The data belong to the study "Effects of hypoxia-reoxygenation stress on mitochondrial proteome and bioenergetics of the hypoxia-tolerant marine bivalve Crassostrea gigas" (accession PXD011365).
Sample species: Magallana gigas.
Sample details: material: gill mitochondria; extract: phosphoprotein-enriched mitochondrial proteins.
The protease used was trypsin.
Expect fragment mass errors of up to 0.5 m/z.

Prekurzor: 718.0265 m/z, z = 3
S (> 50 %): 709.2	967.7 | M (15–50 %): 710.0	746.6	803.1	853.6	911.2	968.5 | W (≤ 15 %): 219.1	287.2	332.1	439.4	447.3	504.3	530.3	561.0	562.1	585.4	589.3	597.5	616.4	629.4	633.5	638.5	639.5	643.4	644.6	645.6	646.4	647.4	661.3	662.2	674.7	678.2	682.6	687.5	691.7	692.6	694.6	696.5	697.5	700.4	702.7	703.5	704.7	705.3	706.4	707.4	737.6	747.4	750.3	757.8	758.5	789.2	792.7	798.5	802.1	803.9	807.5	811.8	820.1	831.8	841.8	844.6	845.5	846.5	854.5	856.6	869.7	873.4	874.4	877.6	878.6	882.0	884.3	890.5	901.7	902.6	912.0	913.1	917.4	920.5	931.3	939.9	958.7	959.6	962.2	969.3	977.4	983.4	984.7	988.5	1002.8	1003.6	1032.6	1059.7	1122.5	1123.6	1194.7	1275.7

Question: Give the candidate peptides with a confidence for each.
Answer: FALDTLSNGLNEYPLYHGK
Confidence: 0.99
Competing matches: none found

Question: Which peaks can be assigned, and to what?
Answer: b2+ 219.1, y4+ 504.3, y9++ 561.0, y17-H2O+++ 639.5, y17+++ or y11++ 645.6, b6+ 661.3, b6+ 13C 662.2, y13++ 746.6, y14++ 803.1, y15++ 853.6, y7+ 877.6, y16++ 911.2, y17-H2O++ 958.7, y17++ 967.7, y8-H2O+ 988.5, b10+ 1032.6

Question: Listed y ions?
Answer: y4, y7, y9, y13, y14, y15, y16 and y17.

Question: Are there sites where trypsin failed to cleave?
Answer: No missed cleavages.

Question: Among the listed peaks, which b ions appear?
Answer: b2, b6 and b10.